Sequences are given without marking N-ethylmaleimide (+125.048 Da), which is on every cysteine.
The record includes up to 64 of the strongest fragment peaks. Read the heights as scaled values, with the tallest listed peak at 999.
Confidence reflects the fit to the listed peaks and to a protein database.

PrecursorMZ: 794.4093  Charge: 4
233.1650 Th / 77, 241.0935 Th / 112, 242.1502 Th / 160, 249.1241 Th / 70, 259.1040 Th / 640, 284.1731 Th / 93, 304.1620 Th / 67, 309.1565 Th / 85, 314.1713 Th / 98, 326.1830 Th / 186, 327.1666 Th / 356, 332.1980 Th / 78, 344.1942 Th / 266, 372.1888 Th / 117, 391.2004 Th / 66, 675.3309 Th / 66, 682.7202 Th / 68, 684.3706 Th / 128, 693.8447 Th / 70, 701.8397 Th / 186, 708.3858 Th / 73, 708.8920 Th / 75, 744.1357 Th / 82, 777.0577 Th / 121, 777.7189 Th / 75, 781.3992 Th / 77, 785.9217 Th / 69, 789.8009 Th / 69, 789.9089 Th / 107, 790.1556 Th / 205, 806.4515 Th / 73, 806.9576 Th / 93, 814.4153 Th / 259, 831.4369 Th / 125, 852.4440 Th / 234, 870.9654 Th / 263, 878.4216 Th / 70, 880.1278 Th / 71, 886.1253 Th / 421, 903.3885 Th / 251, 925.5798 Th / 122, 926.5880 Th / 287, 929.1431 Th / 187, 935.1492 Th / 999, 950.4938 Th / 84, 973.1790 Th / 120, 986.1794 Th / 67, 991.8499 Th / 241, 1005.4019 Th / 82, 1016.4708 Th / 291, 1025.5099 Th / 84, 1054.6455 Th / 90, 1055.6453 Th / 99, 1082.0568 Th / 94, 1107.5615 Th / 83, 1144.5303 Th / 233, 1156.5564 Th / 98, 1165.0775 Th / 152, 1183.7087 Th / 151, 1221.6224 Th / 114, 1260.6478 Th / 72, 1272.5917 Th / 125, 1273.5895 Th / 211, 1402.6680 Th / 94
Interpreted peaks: b3-H2O at 241.0935, internal FT at 249.1241, b3 at 259.1040, y2 at 284.1731, a4 at 344.1942, b4 at 372.1888, y6 at 684.3706, y12 2+ at 701.8397, y26 4+ at 744.1357, y20 3+ at 777.0577, precursor-H2O 4+ at 789.9089, precursor-NH3 4+ at 790.1556, y14 2+ at 814.4153, y7 at 831.4369, y22 3+ at 852.4440, y15 2+ at 870.9654, y23 3+ at 886.1253, y24 3+ at 935.1492, y8-H2O at 950.4938, y26 3+ at 991.8499, y19 2+ at 1107.5615, y20-NH3 2+ at 1156.5564, y20 2+ at 1165.0775, y21 2+ at 1221.6224, y12 at 1402.6680
Candidate peptides:
* SNGIFTLLDEESKLPKPSYSHFTAEVHK 99%
Modifications: none; Mass error: +1.5 ppm; Intensity explained: 53%; Backbone bonds with an ion: 14 of 27; From protein: Myosin heavy chain 95F (jar, Q01989); Precursor neutral mass: 3173.608 Da; Residues the ladder does not order: S1-N2, E10-K13, P15-K16, P17-H21, T23-V26, H27-K28

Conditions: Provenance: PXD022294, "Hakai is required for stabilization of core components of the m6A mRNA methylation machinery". The sample analysed here came from Drosophila melanogaster. Recorded for this sample: strain: S2R+; material: cells; genotype: control knockdown (lacZ dsRNA). Cleaved with trypsin. Instrument and fragmentation method: Q Exactive Plus, HCD.